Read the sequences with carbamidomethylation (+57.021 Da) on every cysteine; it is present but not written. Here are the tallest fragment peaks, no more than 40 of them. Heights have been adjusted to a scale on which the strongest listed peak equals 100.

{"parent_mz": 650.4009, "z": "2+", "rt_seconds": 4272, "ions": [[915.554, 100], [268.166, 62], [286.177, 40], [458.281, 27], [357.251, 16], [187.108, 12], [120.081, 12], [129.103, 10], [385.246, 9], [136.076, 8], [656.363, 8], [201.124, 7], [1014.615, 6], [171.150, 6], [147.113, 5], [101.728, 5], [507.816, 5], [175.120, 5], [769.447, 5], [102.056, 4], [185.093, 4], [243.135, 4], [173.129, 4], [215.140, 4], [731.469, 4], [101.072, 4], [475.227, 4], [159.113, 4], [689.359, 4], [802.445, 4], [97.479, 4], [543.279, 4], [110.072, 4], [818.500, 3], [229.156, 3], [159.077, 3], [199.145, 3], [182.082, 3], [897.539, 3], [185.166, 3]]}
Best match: VSVVPSASSLIIK
ID confidence: 0.99
Bonds covered: 6 of 12; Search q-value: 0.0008; Stretches of unproven order: V1-S2, A7-I12
Assigned peaks:
129.103: y1-H2O
147.113: y1
159.077: SA internal
159.113: a2
171.150: VV-CO internal
173.129: SL-CO internal
185.093: PS internal
187.108: b2
199.145: VV internal
201.124: SL internal
268.166: b3-H2O
286.177: b3
357.251: a4
385.246: b4
458.281: y9²⁺
507.816: y10²⁺
543.279: PSASSL internal
731.469: y7
818.500: y8
897.539: y9-H2O
915.554: y9
1014.615: y10

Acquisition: The proteins were cleaved with trypsin. Spectra were recorded on Q Exactive using HCD fragmentation.